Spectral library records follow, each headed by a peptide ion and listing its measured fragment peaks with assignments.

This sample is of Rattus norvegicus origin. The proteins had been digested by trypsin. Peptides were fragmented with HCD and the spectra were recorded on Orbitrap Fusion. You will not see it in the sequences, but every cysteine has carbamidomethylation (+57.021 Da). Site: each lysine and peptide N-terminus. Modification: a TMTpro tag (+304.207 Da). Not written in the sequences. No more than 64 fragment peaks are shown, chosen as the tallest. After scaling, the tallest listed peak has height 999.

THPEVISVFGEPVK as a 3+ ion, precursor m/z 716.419
120.081 | 186 F immonium
136.076 | 19
159.113 | 22
169.134 | 97 PV-CO internal
175.119 | 29
197.129 | 25 PV internal
199.108 | 85 PE-CO internal
201.124 | 23 IS internal
205.098 | 39 FG internal
225.576 | 25
227.103 | 256 PE internal
230.171 | 115
232.177 | 20
233.181 | 35
235.119 | 22 HP internal
258.167 | 36
272.165 | 77 b2(2+)
282.181 | 21
298.177 | 46
305.215 | 116 cleaved tag
320.691 | 29 b3(2+)
324.225 | 35 y3(2+)
326.172 | 155 PEV internal
362.237 | 28
371.215 | 335
376.252 | 38
384.712 | 46
385.213 | 999 b4(2+)
388.252 | 39
388.289 | 38
406.263 | 155 b1
418.300 | 37
420.749 | 215
434.245 | 19
434.747 | 454 b5(2+)
450.317 | 21
451.321 | 457 y1
477.264 | 26
477.291 | 37
491.290 | 88 b6(2+)
499.296 | 33
505.295 | 30
508.278 | 23
515.328 | 117 a2
525.313 | 82 b2-H2O
525.800 | 335 b7-H2O(2+)
534.805 | 61 b7(2+)
542.320 | 34
543.323 | 633 b2
546.358 | 34
550.390 | 123 y2
560.374 | 26
606.344 | 30
617.396 | 32
646.440 | 19
647.443 | 389 y3
663.402 | 32
741.422 | 24 a4
769.418 | 73 b4
833.507 | 60 y5
840.492 | 38 a5
868.487 | 49 b5
980.577 | 46 y6
1050.593 | 29 b7-H2O
Estimated probability: 0.99

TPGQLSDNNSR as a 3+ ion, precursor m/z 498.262
155.082 | 58 PG internal
157.061 | 34
158.093 | 58 y1-NH3
172.108 | 150
175.072 | 22 SD-CO internal
175.119 | 132 y1
184.072 | 14 NS-H2O internal
189.637 | 19
196.145 | 19
197.129 | 33
202.083 | 22 NS internal
203.067 | 21 SD internal
212.067 | 20
227.114 | 15
229.094 | 30 NN internal
229.159 | 31
230.078 | 25 DN internal
230.171 | 38
233.181 | 14
238.164 | 35
243.156 | 29
245.125 | 39 y2-NH3
248.194 | 21
252.162 | 26
262.151 | 55 y2
280.672 | 29
283.141 | 94 PGQ internal
299.099 | 18
305.215 | 98 cleaved tag
321.210 | 15
341.158 | 14
342.142 | 31
351.203 | 33
359.168 | 48 y3-NH3
362.236 | 160
362.273 | 34
376.195 | 42 y3
378.268 | 116 a1
388.252 | 119
405.259 | 23
406.263 | 999 b1
414.127 | 16
431.153 | 17 SDNN internal
439.158 | 15
441.315 | 14
456.185 | 22
473.211 | 69 y4-NH3
490.238 | 311 y4
518.185 | 16
532.342 | 29 a3
560.338 | 261 b3
577.364 | 71
588.238 | 23 y5-NH3
605.265 | 144 y5
660.401 | 81 a4
662.287 | 15
674.285 | 33 y6-H2O
675.268 | 21 y6-NH3
688.396 | 201 b4
692.297 | 430 y6
787.371 | 21 y7-H2O
805.381 | 142 y7
916.416 | 19 y8-NH3
973.436 | 16 y9-NH3
Estimated probability: 0.99

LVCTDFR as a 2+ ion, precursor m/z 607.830
120.081 | 145 F immonium
136.076 | 59
157.108 | 22 y1-H2O
158.092 | 81 y1-NH3
175.119 | 212 y1
187.144 | 11
190.098 | 97
230.170 | 77
232.177 | 16
233.180 | 21
235.108 | 13
247.108 | 20
248.193 | 13
260.106 | 19 VC internal
262.155 | 21
263.139 | 19
287.150 | 23
301.569 | 13
304.176 | 17 y2-H2O
304.230 | 15
305.161 | 116 y2-NH3
305.214 | 119 cleaved tag
322.187 | 999 y2
322.240 | 10
323.225 | 21
348.256 | 11
359.102 | 15 CTD-H2O internal
376.288 | 25
377.112 | 37 CTD internal
388.287 | 17
390.303 | 85 a1
404.282 | 51
418.298 | 225 b1
420.187 | 12 y3-NH3
420.241 | 28
437.214 | 15 y3
451.320 | 64
497.304 | 12
517.367 | 96 b2
519.346 | 24
524.180 | 10 CTDF internal
550.388 | 13
562.352 | 20
649.401 | 11 a3
677.398 | 26 b3
681.265 | 14 y5-NH3
696.443 | 11
723.125 | 10
747.455 | 15
797.360 | 18 y6
862.483 | 14
893.472 | 68 b5
1037.490 | 13
1039.498 | 11
1040.502 | 18
1042.508 | 23
1053.517 | 21
1054.517 | 65
1054.619 | 11
1057.526 | 62
1057.623 | 12
1058.531 | 63
1059.533 | 83
1059.638 | 15
Estimated probability: 0.99

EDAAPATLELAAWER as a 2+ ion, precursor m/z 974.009
158.092 | 46 y1-NH3
159.092 | 93 W immonium
173.150 | 48
175.119 | 440 y1
215.139 | 53 TL internal
230.170 | 211
233.180 | 85
243.134 | 67 LE internal
252.134 | 282 PAT-H2O internal
269.124 | 51
270.145 | 136 PAT internal
287.135 | 51 y2-NH3
301.569 | 48
305.214 | 141 cleaved tag
365.219 | 53
383.229 | 56 PATL internal
406.262 | 146 a1
434.257 | 373 b1
451.320 | 85
456.188 | 58
471.746 | 84
473.214 | 97 y3-NH3
480.751 | 43
490.241 | 110 y3
494.261 | 76 y8(2+)
512.272 | 153 PATLE internal
528.287 | 113
544.251 | 46 y4-NH3
548.373 | 185
549.284 | 999 b2
561.278 | 140 y4
581.327 | 62
592.326 | 101 a3
620.321 | 610 b3
625.356 | 126 PATLEL internal
632.316 | 128 y5
663.362 | 152 a4
673.347 | 47 b4-H2O
678.382 | 62
691.358 | 832 b4
696.394 | 97
745.399 | 398 y6
767.432 | 109
859.448 | 86 b6
874.437 | 79 y7
942.485 | 114 b7-H2O
960.493 | 72 b7
987.522 | 68 y8
1088.570 | 86 y9
1202.621 | 85 b9
1256.662 | 638 y11
1327.698 | 142 y12
1354.710 | 46
1398.736 | 814 y13
1513.761 | 188 y14
1768.852 | 75
1769.856 | 146
1772.859 | 60
1773.867 | 93
1774.876 | 160
1785.877 | 171
1786.877 | 405
1790.890 | 203
1791.895 | 410
Estimated probability: 0.99

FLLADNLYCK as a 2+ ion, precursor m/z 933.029
120.081 | 80 F immonium
136.076 | 32 Y immonium
166.086 | 24
175.119 | 23
176.160 | 32
178.166 | 23
227.175 | 21 LL internal
228.134 | 34 NL internal
230.170 | 222
232.177 | 65
233.180 | 69
248.194 | 44
283.140 | 46
301.114 | 23 ADN internal
301.554 | 31
305.214 | 371 cleaved tag
307.144 | 29
323.224 | 20
363.213 | 21
363.714 | 29
388.288 | 124
390.303 | 32
418.298 | 69
419.728 | 21
424.288 | 516 a1
436.199 | 24
451.302 | 30
451.320 | 371 y1
452.283 | 999 b1
482.261 | 38
527.282 | 23
537.069 | 23
537.372 | 167 a2
565.367 | 629 b2
611.351 | 316 y2
618.378 | 27
650.455 | 30 a3
678.451 | 372 b3
715.133 | 30
724.697 | 40
724.735 | 45
735.530 | 22
749.489 | 175 b4
752.434 | 24
770.446 | 31
772.377 | 23
774.414 | 255 y3
781.692 | 23
864.516 | 219 b5
866.599 | 23
887.497 | 89 y4
950.560 | 36 a6
978.557 | 178 b6
1001.540 | 86 y5
1063.646 | 43 a7
1091.642 | 128 b7
1116.563 | 49 y6
1187.600 | 75 y7
1254.706 | 32 b8
1297.463 | 25
1300.682 | 24 y8
1413.768 | 30 y9
1704.901 | 23
1709.919 | 65
Estimated probability: 0.99

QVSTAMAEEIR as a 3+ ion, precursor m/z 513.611
120.081 | 23
125.071 | 20
136.076 | 28
145.098 | 19 TA-CO internal
153.066 | 23
158.093 | 122 y1-NH3
171.077 | 71
173.093 | 70 TA internal
175.090 | 78 AM-CO internal
175.119 | 274 y1
185.093 | 16
187.108 | 16 VS internal
196.109 | 68
201.087 | 102 AE internal
203.085 | 104 AM internal
203.143 | 70
215.139 | 16
217.141 | 75
226.800 | 36
226.807 | 87
230.171 | 58
231.098 | 19 EE-CO internal
244.164 | 63
248.195 | 21
259.093 | 67 EE internal
271.177 | 99 y2-NH3
288.204 | 289 y2
288.212 | 22
301.186 | 53
305.215 | 165 cleaved tag
314.333 | 16
322.241 | 134
330.130 | 100 AEE internal
332.128 | 23 MAE internal
334.190 | 18
342.704 | 58
364.226 | 60
382.210 | 19
405.279 | 129 a1
417.246 | 113 y3
419.257 | 19
433.274 | 999 b1
451.321 | 71
461.171 | 46 MAEE internal
504.348 | 76 a2
528.279 | 29 y4-H2O
532.343 | 243 b2
546.290 | 144 y4
601.364 | 116 b3-H2O
617.326 | 314 y5
619.375 | 81 b3
676.396 | 27
692.425 | 17 a4
702.412 | 136 b4-H2O
720.423 | 73 b4
748.367 | 252 y6
791.459 | 73 b5
819.404 | 110 y7
920.452 | 30 y8
971.465 | 25
980.721 | 15
1007.484 | 17 y9
1459.633 | 16
1581.613 | 17
Estimated probability: 0.99